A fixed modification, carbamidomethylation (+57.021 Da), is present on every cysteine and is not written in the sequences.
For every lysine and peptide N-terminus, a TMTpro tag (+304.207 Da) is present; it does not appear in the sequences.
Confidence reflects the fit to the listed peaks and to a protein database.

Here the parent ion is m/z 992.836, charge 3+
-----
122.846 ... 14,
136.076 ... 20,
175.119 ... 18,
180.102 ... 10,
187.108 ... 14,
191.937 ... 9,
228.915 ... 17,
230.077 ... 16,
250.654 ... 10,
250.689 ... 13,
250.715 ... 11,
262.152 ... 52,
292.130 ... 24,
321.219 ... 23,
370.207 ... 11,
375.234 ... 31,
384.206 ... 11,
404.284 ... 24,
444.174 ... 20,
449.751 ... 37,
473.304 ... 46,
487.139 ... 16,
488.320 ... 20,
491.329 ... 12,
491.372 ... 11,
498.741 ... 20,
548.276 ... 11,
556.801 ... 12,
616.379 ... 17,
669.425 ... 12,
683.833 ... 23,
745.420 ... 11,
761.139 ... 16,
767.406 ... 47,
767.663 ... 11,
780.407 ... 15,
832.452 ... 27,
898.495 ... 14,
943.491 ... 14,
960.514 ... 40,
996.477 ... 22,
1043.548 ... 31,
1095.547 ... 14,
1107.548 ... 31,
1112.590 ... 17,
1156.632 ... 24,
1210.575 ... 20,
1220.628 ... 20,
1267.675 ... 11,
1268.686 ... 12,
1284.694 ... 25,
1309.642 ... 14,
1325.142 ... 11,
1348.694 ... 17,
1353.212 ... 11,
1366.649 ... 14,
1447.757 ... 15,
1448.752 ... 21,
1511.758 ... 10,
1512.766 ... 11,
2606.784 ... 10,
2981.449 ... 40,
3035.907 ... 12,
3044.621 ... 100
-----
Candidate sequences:
1. VS(+79.97)PVNDVDVGVYQLM(+15.99)QSEQLLSR (0.99)
PTMs: phosphorylation on S2 and oxidation on M15; Calculated monoisotopic mass: 2975.4636 Da; Matched intensity: 60%; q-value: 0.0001; Source protein: Charged multivesicular body protein 7 (Chmp7, Q8R1T1); Protein positions: 231-253; Measured neutral mass: 2975.486 Da; Order not shown by the fragments: S2-V4, N5-D6
Marked peaks:
136.076,imm. Y
175.119,y1
230.077,internal ND
262.152,y2
292.130,internal YQ
375.234,y3
404.284,b1
444.174,internal NDVD
473.304,b2-H3PO4
488.320,y4
616.379,y5
669.425,b4-H3PO4
745.420,y6
767.406,b4
832.452,y7
898.495,b6-H3PO4
943.491,y8-NH3
960.514,y8
996.477,b6
1043.548,y9-CH4SO
1095.547,b7
1107.548,y9
1112.590,b8-H3PO4
1156.632,y10-CH4SO
1210.575,b8
1220.628,y10
1268.686,b10-H3PO4
1284.694,y11-CH4SO
1309.642,b9
1348.694,y11
1366.649,b10
1447.757,y12-CH4SO
1448.752,y12-CH4SO M+1
1511.758,y12
1512.766,y12 M+1

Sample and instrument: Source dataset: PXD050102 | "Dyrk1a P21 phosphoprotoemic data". This sample is of Mus musculus origin. The peptides come from proteins digested with trypsin. MS/MS on Orbitrap Fusion, fragmentation by HCD.